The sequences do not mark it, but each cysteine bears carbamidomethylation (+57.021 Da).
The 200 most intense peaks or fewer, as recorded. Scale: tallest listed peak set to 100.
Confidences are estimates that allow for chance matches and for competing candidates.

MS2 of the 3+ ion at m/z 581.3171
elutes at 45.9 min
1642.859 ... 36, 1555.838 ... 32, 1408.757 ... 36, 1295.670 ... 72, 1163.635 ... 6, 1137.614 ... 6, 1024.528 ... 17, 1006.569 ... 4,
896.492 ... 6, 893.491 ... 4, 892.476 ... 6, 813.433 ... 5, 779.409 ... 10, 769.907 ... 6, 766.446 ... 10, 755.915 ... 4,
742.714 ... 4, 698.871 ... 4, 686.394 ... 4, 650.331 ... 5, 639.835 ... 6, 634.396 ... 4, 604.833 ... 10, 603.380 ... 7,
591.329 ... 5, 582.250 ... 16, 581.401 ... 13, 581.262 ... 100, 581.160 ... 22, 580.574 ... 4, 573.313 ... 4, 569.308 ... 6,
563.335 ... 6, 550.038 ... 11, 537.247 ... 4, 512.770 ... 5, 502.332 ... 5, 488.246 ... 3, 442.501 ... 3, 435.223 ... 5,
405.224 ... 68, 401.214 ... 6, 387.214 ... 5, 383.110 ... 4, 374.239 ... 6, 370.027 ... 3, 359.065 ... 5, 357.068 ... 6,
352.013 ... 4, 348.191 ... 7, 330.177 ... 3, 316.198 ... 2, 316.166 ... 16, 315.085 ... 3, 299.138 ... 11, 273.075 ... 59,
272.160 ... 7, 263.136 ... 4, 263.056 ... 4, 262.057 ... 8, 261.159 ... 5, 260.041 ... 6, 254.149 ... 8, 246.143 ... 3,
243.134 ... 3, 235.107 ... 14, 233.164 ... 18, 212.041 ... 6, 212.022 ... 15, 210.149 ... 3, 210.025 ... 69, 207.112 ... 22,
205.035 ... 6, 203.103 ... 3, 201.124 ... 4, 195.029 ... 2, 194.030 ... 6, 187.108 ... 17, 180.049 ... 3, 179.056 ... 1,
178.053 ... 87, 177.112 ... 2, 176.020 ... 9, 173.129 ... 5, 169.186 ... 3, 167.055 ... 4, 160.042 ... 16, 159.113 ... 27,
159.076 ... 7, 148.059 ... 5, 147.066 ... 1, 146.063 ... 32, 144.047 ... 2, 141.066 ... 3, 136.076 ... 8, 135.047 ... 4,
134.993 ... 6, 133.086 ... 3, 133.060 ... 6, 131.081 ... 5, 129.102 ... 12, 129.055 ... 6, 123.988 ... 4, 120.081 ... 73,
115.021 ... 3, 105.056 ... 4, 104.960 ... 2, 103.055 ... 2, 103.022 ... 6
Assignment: VSFLSALEEYTKKLN
P(correct): 99%
Other candidates: none in contention
Modifications: none
Error: -0.2 ppm
Explained intensity: 34%
Cleavages seen: 13 of 14
Source protein: Apolipoprotein A-I (APOA1, P02647)
Location: 251-265
Taxon: Homo sapiens
Measured neutral mass: 1740.929 Da
Residues the ladder does not order: none
Interpreted peaks: 120.081 imm F, 133.060 y1, 136.076 imm Y, 159.113 a2, 187.108 b2, 246.143 y2, 254.149 internal-LSA-H2O, 272.160 internal-LSA, 316.166 b3-H2O, 348.191 internal-SFL, 374.239 y3, 435.223 internal-SFLS, 502.332 y4, 512.770 y8²⁺, 569.308 y9²⁺, 603.380 y5, 604.833 y10²⁺, 639.835 y11-NH3²⁺, 766.446 y6, 769.907 y13-NH3²⁺, 813.433 y14-NH3²⁺, 1024.528 y8, 1137.614 y9, 1295.670 y11, 1408.757 y12, 1555.838 y13, 1642.859 y14

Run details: This sample is of Homo sapiens origin. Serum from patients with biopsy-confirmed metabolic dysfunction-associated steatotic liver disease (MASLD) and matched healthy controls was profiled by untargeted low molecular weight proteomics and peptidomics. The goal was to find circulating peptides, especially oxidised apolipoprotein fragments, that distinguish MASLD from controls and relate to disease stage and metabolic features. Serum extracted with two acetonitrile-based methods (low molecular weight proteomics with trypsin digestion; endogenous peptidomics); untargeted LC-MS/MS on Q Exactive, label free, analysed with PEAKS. Recorded for this sample: material: serum. The peptides were analyzed without enzymatic digestion. Note that the instrument was Q Exactive.